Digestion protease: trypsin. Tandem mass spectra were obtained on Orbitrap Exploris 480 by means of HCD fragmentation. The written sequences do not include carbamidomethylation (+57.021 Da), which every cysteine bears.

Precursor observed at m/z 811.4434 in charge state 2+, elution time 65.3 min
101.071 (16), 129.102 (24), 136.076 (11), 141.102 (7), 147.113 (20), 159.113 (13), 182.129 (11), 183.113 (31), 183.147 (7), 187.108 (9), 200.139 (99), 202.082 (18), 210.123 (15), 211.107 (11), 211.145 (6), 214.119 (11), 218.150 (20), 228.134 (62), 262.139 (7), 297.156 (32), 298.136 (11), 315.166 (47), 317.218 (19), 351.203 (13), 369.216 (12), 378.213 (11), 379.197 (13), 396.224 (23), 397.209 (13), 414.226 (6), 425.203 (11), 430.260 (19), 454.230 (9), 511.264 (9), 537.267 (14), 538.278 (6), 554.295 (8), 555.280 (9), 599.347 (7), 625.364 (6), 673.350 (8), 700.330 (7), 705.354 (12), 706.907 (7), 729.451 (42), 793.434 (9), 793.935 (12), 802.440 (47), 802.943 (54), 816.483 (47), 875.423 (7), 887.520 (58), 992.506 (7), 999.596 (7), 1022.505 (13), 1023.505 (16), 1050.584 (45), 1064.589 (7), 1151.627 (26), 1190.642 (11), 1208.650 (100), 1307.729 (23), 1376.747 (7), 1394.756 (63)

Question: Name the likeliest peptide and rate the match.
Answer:
1. QVSVGTYASPTTIVAK (almost certain, 99%)

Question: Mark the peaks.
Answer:
ion	m/z
a1	101.07
y1-H2O	129.10
Imm-Y	136.08
y1	147.11
internal-VS-CO	159.11
internal-VS	187.11
a2	200.14
b2-H2O	210.12
b2-NH3	211.11
y2	218.15
b2	228.13
b3-H2O	297.16
b3-NH3	298.14
b3	315.17
y3	317.22
b4-H2O	396.22
b4-NH3	397.21
b5-NH3	454.23
b6-H2O	554.30
b6-NH3	555.28
y7	729.45
precursor-H2O²⁺	802.44
precursor-H2O²⁺ iso1	802.94
y8	816.48
b9-H2O	875.42
y9	887.52
y10	1050.58
y11	1151.63
y12-H2O	1190.64
y12	1208.65
y13	1307.73
y14-H2O	1376.75
y14	1394.76

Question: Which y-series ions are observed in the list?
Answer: y1, y2, y3, y7, y8, y9, y10, y11, y12, y13 and y14.

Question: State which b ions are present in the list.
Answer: b2 and b3.

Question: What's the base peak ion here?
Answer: m/z 1208.650, ion y12, the last 12 residues (GTYASPTTIVAK), charge 1+.

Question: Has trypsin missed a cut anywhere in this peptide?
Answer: None.